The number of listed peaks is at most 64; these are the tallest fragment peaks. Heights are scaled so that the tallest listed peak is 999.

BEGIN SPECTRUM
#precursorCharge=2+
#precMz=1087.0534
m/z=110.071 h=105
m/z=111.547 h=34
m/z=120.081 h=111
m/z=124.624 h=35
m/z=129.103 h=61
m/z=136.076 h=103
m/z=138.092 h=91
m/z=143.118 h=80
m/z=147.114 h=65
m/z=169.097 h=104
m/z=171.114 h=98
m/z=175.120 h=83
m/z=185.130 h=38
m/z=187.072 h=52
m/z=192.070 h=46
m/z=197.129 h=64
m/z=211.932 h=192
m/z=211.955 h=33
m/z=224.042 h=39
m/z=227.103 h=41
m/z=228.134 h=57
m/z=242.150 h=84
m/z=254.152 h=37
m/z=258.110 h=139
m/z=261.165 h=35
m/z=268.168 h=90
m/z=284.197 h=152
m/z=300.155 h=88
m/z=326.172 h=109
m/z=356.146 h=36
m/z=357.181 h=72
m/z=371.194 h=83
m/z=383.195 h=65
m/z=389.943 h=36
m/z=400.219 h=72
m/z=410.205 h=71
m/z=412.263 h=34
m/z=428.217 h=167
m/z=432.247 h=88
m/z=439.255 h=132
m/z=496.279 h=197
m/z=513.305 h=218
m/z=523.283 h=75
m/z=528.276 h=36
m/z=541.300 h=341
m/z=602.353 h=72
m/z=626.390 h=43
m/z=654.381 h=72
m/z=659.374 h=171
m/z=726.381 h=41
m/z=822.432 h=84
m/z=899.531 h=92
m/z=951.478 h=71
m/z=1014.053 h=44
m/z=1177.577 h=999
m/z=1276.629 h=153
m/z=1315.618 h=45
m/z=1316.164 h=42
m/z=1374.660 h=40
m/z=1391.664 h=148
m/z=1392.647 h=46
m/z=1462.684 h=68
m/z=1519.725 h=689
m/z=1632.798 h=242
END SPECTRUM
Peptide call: AGELGLLGADVPEEYGGLGLDK
How sure: 99%
Also possible: none
Chemical formula: C96H153N23O34
Calculated mass: 2172.0950 Da
Protein's organism: Bacillus subtilis
Precursor neutral mass: 2172.092 Da
Order taken from the database: A1-E3, P12-E13, G17-L18, G19-D21
Marked peaks: 129.103: y1-H2O | 136.076: imm. Y | 143.118: LG-CO internal | 147.114: y1 | 171.114: LG internal | 187.072: GE internal | 197.129: VP internal | 227.103: PE internal | 228.134: GGL internal | 242.150: LGA internal | 258.110: b3 | 284.197: LGL internal | 300.155: GEL internal | 326.172: VPE internal | 356.146: PEE internal | 371.194: b4 | 383.195: ADVP internal | 400.219: a5 | 410.205: b5-H2O | 428.217: b5 | 432.247: y4 | 513.305: a6 | 523.283: b6-H2O | 541.300: b6 | 602.353: y6 | 626.390: a7 | 654.381: b7 | 659.374: y7 | 822.432: y8 | 951.478: y9 | 1177.577: y11 | 1276.629: y12 | 1374.660: y13-NH3 | 1391.664: y13 | 1462.684: y14 | 1519.725: y15 | 1632.798: y16

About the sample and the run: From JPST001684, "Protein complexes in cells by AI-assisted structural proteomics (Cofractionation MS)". The specimen is from Bacillus subtilis subsp. subtilis str. 168. Sample details: strain: 168. Digestion was done with trypsin. MS used: Q Exactive.